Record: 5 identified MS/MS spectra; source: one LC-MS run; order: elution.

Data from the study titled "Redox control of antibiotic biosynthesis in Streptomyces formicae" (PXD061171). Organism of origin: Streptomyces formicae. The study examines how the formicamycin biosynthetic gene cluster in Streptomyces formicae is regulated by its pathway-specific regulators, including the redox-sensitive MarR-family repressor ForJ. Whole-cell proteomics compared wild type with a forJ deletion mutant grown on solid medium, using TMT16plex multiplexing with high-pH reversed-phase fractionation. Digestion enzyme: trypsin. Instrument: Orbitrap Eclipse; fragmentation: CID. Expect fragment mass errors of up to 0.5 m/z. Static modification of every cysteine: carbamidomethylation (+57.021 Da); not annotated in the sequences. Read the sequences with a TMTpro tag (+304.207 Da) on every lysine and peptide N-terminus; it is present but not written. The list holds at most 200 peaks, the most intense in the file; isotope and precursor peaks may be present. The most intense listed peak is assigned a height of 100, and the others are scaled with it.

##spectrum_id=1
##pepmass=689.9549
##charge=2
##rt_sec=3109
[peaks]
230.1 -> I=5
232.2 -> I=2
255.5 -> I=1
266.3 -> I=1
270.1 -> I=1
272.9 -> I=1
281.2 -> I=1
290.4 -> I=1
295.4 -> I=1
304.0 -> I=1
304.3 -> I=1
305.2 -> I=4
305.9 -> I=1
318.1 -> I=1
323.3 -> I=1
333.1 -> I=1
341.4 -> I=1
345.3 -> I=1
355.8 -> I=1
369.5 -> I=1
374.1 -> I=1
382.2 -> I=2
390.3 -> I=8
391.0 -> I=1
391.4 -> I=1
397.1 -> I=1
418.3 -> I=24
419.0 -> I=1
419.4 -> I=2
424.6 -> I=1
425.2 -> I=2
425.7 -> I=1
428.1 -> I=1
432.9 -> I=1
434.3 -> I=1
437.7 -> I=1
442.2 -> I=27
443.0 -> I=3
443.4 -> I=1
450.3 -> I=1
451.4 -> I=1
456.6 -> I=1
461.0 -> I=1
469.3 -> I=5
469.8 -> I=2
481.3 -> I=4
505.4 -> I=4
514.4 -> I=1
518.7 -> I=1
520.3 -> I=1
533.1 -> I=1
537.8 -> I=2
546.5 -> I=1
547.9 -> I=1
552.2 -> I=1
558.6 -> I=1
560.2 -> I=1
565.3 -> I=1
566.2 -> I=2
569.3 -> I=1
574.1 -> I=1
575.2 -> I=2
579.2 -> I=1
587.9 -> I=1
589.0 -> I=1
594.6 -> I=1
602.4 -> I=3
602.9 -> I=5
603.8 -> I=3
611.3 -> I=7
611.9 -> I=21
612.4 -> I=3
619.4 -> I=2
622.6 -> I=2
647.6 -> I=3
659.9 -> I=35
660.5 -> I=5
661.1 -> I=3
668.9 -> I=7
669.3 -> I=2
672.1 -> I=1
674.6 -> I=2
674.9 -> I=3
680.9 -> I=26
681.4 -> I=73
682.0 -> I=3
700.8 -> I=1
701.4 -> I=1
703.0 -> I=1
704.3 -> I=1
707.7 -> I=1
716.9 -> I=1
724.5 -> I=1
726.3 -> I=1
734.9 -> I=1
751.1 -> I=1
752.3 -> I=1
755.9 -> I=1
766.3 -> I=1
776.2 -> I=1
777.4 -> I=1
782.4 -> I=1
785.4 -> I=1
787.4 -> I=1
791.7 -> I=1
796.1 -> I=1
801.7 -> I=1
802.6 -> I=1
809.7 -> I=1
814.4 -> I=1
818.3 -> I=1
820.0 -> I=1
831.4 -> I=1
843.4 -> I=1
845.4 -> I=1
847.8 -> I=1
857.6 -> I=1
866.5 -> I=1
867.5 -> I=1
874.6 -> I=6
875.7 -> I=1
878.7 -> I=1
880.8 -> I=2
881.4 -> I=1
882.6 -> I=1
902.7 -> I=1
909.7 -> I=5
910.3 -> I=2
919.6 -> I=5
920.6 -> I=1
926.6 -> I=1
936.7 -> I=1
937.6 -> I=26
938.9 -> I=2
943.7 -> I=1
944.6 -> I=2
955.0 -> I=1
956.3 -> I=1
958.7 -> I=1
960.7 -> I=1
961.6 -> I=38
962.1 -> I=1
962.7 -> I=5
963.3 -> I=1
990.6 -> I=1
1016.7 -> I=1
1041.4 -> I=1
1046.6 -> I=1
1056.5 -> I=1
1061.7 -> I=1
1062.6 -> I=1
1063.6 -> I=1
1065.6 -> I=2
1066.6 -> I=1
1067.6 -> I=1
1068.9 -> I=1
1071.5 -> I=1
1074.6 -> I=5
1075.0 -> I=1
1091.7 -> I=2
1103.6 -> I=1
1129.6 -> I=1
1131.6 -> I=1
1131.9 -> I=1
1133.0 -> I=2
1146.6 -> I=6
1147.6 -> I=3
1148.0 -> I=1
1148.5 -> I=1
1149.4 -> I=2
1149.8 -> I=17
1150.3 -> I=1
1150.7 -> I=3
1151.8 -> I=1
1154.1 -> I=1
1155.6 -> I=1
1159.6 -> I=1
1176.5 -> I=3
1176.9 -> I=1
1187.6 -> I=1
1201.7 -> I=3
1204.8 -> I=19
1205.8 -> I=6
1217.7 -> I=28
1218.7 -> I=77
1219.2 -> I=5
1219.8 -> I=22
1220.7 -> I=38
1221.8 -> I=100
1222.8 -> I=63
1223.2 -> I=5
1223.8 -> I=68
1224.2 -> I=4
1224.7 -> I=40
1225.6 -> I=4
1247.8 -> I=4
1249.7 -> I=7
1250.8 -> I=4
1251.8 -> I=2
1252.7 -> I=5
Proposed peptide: ISKPGLR
ID confidence: very high, 98%
What each peak is: 442.2 is y4; 874.6 is y5; 961.6 is y6; 481.3 is y6^2; 418.3 is b1; 505.4 is b2; 937.6 is b3; 1091.7 is b5; 1204.8 is b6; 919.6 is b3-H2O; 1074.6 is b5-NH3; 390.3 is a1; 909.7 is a3; 680.9 is precursor-H2O^2; 875.7 is y5 M+1; 1205.8 is b6 M+1

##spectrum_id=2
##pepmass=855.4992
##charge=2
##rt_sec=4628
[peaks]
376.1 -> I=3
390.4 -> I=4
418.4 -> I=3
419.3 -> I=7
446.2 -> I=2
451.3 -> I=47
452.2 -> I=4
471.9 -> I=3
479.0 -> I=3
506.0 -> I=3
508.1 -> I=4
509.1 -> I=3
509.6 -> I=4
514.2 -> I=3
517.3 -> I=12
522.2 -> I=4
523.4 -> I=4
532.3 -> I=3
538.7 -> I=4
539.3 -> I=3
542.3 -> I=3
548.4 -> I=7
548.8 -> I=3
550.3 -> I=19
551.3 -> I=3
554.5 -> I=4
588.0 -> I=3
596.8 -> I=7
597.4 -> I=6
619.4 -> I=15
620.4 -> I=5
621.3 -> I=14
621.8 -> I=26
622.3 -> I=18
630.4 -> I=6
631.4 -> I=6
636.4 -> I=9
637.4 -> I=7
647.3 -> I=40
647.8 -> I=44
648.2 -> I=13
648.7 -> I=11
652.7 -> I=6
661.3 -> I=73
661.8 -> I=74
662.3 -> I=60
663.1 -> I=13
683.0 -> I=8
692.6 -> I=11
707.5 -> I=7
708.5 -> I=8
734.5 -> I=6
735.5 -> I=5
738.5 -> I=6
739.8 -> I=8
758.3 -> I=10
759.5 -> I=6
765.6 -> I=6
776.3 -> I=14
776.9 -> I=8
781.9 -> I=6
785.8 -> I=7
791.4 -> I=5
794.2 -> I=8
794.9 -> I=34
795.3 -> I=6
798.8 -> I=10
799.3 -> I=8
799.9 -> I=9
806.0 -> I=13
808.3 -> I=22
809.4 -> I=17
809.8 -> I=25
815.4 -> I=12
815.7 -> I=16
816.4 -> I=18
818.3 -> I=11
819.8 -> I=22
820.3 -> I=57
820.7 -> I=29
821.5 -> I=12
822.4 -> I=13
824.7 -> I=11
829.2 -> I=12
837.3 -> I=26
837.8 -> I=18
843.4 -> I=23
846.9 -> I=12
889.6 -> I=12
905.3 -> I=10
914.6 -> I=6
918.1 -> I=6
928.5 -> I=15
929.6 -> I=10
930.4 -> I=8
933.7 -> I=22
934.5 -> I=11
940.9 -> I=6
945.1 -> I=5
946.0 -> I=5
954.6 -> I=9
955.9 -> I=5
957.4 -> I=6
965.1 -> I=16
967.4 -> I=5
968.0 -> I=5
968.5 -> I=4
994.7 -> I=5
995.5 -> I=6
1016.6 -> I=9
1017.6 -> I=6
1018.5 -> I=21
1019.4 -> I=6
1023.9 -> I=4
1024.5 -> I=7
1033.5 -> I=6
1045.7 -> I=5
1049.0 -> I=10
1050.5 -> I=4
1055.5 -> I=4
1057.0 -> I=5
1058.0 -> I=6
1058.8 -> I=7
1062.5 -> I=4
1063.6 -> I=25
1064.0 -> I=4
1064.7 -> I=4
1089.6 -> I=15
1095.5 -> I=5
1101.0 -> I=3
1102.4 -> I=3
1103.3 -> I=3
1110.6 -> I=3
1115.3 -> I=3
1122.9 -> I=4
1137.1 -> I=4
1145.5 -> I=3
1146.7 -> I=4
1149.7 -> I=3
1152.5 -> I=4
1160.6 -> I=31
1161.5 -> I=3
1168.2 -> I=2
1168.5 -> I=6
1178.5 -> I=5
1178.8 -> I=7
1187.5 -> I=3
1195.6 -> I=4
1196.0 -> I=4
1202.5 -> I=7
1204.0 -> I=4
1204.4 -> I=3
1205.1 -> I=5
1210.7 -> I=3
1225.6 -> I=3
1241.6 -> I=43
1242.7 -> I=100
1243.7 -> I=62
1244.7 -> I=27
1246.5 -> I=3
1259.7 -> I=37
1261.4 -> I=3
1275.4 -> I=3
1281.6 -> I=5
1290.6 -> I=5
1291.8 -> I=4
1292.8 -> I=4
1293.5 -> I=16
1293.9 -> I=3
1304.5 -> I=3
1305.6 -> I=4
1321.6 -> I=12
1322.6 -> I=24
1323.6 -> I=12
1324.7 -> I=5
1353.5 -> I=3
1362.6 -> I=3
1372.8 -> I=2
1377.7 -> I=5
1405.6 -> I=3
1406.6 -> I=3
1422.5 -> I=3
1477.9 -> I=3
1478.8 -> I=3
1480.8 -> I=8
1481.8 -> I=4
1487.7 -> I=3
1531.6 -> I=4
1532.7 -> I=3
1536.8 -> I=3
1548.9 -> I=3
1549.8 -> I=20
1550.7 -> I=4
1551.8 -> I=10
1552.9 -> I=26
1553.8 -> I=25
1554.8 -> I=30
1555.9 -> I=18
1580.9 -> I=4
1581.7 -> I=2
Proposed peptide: NLDEIEAAVK
ID confidence: very high, 99%
What each peak is: 451.3 is y1; 550.3 is y2; 621.3 is y3; 692.6 is y4; 821.5 is y5; 934.5 is y6; 1063.6 is y7; 419.3 is b1; 647.3 is b3; 776.3 is b4; 1018.5 is b6; 1089.6 is b7; 1160.6 is b8; 1259.7 is b9; 758.3 is b4-H2O; 1241.6 is b9-H2O; 619.4 is a3; 452.2 is y1 M+1; 551.3 is y2 M+1; 1019.4 is b6 M+1; 1161.5 is b8 M+1

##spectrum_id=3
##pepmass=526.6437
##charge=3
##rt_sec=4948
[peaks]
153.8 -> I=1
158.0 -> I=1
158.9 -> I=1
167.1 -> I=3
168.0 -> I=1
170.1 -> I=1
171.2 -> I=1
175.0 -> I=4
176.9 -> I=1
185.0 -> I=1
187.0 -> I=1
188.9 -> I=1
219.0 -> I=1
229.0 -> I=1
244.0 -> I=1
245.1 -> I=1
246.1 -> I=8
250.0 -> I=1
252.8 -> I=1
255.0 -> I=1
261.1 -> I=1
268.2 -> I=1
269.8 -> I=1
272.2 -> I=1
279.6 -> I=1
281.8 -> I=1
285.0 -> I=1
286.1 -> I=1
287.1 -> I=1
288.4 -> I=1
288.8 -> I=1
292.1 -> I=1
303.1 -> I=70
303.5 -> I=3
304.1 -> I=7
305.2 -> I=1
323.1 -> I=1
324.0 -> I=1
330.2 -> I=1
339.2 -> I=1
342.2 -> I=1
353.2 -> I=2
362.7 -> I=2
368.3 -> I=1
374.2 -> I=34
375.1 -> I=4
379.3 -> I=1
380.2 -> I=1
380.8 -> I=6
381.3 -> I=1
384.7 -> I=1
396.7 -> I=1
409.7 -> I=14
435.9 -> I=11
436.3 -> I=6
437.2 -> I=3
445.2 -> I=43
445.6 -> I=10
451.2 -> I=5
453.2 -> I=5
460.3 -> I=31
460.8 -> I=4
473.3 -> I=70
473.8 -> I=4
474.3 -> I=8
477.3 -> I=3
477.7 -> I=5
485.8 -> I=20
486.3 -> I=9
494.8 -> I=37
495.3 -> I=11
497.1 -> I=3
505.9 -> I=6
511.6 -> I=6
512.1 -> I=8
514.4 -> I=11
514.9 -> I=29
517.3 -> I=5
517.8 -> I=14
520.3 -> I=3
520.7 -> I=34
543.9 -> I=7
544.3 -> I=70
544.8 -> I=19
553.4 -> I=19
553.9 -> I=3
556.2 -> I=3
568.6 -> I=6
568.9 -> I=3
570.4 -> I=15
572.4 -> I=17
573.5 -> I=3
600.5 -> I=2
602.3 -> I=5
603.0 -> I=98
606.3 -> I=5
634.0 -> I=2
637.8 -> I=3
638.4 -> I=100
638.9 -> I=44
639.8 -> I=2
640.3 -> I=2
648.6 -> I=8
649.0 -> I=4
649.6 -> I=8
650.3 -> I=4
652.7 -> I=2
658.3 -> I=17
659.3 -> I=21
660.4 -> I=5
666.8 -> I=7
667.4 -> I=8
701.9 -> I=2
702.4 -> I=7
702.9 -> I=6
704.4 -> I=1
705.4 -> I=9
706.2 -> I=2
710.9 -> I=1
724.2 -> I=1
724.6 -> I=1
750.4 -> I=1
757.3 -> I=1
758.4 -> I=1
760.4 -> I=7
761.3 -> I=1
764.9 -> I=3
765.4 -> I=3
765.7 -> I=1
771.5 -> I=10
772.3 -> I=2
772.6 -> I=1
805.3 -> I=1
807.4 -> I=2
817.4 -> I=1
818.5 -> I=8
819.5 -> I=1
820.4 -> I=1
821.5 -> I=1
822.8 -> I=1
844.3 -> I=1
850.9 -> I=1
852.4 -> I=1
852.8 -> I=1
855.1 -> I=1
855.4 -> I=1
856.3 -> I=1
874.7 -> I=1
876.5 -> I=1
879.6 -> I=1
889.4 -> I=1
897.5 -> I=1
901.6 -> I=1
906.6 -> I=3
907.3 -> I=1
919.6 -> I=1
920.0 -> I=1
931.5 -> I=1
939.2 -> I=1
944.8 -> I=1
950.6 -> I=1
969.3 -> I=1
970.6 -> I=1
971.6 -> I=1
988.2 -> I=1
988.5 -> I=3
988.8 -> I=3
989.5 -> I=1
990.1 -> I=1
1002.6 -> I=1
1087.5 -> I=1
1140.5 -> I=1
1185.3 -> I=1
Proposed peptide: LSAELTSVVAGAR
ID confidence: very high, 99%
What each peak is: 175.0 is y1; 246.1 is y2; 303.1 is y3; 374.2 is y4; 473.3 is y5; 572.4 is y6; 659.3 is y7; 760.4 is y8; 380.8 is y8^2; 705.4 is b4; 818.5 is b5; 409.7 is b5^2; 460.3 is b6^2; 553.4 is b8^2; 603.0 is b9^2; 638.4 is b10^2; 667.4 is b11^2; 702.4 is b12^2; 494.8 is b7-H2O^2; 544.3 is b8-H2O^2; 477.3 is a2; 658.3 is b11-H2O^2 or b11-NH3^2; 520.7 is precursor-H2O^3; 375.1 is y4 M+1; 573.5 is y6 M+1; 660.4 is y7 M+1; 761.3 is y8 M+1; 819.5 is b5 M+1

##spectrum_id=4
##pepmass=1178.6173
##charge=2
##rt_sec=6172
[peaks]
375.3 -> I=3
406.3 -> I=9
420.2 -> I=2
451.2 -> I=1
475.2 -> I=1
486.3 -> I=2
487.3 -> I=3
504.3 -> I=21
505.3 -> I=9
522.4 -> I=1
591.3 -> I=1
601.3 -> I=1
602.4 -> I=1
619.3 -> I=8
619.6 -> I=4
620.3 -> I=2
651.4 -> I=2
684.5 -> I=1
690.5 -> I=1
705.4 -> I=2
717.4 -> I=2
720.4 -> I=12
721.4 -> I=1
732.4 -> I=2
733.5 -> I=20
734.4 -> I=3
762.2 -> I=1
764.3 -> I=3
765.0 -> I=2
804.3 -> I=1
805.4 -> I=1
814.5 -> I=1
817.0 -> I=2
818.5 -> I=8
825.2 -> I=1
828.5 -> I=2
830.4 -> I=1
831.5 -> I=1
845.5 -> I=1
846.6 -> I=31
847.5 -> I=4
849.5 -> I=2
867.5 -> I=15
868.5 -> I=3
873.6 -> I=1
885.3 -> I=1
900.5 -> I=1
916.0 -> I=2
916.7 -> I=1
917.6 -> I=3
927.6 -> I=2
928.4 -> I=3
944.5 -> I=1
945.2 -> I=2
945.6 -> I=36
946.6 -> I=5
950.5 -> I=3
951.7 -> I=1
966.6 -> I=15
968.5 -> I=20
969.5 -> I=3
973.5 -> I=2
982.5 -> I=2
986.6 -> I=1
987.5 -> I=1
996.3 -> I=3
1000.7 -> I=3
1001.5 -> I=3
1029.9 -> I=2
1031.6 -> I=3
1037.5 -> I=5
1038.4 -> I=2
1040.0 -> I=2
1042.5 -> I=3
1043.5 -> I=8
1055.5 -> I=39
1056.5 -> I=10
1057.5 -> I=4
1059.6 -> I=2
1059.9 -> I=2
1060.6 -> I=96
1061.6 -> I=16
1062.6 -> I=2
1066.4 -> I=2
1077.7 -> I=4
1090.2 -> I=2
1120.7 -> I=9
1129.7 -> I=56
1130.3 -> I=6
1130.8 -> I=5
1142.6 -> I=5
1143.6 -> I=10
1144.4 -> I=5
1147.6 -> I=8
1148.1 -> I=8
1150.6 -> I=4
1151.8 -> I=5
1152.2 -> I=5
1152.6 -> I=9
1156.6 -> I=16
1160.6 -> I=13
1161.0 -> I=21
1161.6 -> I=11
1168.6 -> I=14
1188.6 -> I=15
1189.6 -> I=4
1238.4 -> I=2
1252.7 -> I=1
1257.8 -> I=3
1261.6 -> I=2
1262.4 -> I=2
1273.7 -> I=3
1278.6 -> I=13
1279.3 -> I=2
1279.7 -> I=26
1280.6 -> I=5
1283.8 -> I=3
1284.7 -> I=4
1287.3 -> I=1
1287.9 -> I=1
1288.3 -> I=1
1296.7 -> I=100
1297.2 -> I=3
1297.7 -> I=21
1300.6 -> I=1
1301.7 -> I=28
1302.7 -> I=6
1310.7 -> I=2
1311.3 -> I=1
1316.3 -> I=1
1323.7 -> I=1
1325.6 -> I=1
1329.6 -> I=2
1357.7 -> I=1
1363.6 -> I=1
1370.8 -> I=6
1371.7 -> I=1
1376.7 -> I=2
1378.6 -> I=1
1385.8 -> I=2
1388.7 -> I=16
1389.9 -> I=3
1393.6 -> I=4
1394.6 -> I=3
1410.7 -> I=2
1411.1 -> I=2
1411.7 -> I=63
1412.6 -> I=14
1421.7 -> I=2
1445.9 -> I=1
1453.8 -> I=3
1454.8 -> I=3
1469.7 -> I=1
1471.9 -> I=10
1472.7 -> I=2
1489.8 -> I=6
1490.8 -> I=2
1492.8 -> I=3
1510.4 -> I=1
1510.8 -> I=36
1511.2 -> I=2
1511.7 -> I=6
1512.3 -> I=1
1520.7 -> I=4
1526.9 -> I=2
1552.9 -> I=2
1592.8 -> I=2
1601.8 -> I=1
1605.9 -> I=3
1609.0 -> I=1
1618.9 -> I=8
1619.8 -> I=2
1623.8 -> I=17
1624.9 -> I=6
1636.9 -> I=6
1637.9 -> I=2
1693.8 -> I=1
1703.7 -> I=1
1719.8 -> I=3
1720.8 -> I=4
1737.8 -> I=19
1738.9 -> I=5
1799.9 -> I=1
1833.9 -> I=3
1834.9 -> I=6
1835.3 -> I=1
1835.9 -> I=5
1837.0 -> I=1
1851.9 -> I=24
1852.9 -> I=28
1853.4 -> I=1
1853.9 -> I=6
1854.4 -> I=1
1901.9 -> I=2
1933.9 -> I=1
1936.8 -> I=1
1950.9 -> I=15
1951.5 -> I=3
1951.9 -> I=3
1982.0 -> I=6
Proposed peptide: TVNNLVDQLSTFTDEVTR
ID confidence: very high, 99%
What each peak is: 375.3 is y3; 504.3 is y4; 619.3 is y5; 720.4 is y6; 867.5 is y7; 968.5 is y8; 1055.5 is y9; 1168.6 is y10; 1296.7 is y11; 1411.7 is y12; 1510.8 is y13; 1623.8 is y14; 1737.8 is y15; 1851.9 is y16; 1950.9 is y17; 406.3 is b1; 505.3 is b2; 733.5 is b4; 846.6 is b5; 945.6 is b6; 1060.6 is b7; 1188.6 is b8; 1301.7 is b9; 1388.7 is b10; 1489.8 is b11; 1636.9 is b12; 1982.0 is b15; 486.3 is y4-H2O; 950.5 is y8-H2O; 1037.5 is y9-H2O; 1150.6 is y10-H2O; 1278.6 is y11-H2O; 1279.7 is y11-NH3; 1393.6 is y12-H2O; 1492.8 is y13-H2O; 1605.9 is y14-H2O; 1719.8 is y15-H2O; 1833.9 is y16-H2O; 1042.5 is b7-H2O; 1043.5 is b7-NH3; 1283.8 is b9-H2O; 1284.7 is b9-NH3; 1370.8 is b10-H2O; 1471.9 is b11-H2O; 1618.9 is b12-H2O; 818.5 is a5; 917.6 is a6; 1273.7 is a9; 721.4 is y6 M+1; 734.4 is b4 M+1; 847.5 is b5 M+1; 868.5 is y7 M+1; 946.6 is b6 M+1; 951.7 is y8-H2O M+1; 969.5 is y8 M+1; 1038.4 is y9-H2O M+1; 1056.5 is y9 M+1; 1061.6 is b7 M+1; 1189.6 is b8 M+1; 1280.6 is y11-NH3 M+1; 1302.7 is b9 M+1; 1371.7 is b10-H2O M+1; 1412.6 is y12 M+1; 1472.7 is b11-H2O M+1; 1490.8 is b11 M+1; 1624.9 is y14 M+1; 1637.9 is b12 M+1; 1738.9 is y15 M+1

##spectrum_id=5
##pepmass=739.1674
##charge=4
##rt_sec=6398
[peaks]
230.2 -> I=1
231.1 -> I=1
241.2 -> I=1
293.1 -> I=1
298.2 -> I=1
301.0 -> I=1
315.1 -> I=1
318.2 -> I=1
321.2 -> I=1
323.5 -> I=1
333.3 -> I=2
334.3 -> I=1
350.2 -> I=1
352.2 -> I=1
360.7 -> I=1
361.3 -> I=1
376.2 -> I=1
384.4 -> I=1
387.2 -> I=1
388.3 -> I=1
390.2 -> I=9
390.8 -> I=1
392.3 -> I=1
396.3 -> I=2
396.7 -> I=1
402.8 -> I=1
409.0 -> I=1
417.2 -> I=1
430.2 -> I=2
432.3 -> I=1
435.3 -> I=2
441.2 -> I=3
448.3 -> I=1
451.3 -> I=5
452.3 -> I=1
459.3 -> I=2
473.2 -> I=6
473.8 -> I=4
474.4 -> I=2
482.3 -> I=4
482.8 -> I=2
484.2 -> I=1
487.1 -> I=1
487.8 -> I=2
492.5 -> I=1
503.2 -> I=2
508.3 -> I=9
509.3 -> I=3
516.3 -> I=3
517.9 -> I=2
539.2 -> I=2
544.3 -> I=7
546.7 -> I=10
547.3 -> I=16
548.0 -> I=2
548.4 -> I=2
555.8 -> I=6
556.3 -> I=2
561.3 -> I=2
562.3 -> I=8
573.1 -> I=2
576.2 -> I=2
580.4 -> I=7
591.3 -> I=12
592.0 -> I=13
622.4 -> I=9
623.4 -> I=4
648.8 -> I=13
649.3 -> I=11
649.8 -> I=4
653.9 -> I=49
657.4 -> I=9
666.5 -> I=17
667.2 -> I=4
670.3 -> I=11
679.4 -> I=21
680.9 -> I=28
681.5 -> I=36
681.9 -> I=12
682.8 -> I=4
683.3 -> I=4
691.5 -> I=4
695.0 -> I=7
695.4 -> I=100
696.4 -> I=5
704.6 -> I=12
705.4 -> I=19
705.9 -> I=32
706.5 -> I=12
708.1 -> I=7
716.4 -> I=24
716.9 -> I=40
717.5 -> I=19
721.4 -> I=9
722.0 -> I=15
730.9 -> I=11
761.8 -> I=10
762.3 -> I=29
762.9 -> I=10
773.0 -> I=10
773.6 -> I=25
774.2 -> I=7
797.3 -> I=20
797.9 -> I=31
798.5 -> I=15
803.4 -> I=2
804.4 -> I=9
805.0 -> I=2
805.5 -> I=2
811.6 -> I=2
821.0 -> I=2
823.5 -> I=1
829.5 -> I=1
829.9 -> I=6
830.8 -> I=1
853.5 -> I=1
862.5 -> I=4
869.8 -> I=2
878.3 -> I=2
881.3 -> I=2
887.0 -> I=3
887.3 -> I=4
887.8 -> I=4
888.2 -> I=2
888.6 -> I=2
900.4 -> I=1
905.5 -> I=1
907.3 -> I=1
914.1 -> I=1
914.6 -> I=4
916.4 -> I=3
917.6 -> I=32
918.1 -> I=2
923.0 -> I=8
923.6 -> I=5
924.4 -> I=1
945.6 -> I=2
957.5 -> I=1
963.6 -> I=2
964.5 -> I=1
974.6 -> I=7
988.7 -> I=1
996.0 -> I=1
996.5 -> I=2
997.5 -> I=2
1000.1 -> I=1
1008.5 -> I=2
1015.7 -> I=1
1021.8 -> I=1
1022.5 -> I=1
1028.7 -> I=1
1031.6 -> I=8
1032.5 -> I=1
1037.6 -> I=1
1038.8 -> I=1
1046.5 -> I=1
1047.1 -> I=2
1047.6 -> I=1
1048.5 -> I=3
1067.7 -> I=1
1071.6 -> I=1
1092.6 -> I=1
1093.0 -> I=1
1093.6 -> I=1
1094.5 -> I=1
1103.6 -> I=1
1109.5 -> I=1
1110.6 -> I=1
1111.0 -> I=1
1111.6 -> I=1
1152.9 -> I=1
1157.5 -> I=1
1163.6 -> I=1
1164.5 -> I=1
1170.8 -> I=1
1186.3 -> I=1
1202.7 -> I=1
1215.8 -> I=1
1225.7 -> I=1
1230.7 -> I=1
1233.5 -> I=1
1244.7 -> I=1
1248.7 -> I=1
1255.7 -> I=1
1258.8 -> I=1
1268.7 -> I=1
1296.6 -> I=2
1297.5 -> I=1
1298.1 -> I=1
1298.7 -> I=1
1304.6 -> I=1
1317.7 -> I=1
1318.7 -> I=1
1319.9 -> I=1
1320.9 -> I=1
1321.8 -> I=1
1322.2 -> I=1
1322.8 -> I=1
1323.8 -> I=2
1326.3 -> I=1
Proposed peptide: SAEAGAATFADLIAPAVTAVSLNGK
ID confidence: very high, 99%
What each peak is: 451.3 is y1; 508.3 is y2; 622.4 is y3; 547.3 is y8^2; 680.9 is y11^2; 716.9 is y12^2; 773.0 is y13^2; 887.0 is y15^2; 862.5 is b7; 705.4 is b12^2; 762.3 is b13^2; 797.9 is b14^2; 804.4 is y5-H2O; 974.6 is y7-H2O; 452.3 is y1 M+1; 509.3 is y2 M+1; 623.4 is y3 M+1